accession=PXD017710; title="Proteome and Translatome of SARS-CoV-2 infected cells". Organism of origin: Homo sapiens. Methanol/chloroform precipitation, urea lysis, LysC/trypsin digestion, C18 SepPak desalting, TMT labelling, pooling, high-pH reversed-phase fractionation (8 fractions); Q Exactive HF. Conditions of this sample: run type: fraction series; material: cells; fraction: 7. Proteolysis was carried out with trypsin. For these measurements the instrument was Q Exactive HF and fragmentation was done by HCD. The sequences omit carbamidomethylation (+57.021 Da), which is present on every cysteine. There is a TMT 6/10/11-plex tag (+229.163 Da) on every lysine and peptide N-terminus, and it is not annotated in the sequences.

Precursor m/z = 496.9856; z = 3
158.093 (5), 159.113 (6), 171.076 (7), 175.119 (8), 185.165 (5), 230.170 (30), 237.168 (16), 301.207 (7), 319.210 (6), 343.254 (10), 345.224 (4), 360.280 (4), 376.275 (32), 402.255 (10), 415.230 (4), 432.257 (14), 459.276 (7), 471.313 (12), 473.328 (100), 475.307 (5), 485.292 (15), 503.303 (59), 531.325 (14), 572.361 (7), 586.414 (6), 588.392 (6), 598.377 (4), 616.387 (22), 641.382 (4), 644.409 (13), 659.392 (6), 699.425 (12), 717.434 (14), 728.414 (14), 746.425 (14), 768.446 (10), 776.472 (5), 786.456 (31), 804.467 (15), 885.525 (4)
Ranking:
  ATTITSVLPK (0.99)
Modifications: only the fixed ones
Formula: C62[13C]8H123N13[15N]2O19
Bond coverage: 9 of 9
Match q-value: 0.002
From protein: Carbamoyl-phosphate synthase [ammonia], mitochondrial (CPS1, P31327)
Location: 403-412
Organism: Homo sapiens
Observed mass: 1487.935 Da
Assigned peaks: y1 at 376.275; y2 at 473.328; y2^2 at 237.168; y3 at 586.414; b1 at 301.207; b2 at 402.255; b3 at 503.303; b4 at 616.387; b5 at 717.434; b6 at 804.467; b3-18 at 485.292; b4-18 at 598.377; b5-18 at 699.425; b6-18 at 786.456; b7-18 at 885.525; a3 at 475.307; a4 at 588.392; a6 at 776.472; tag ion at 230.170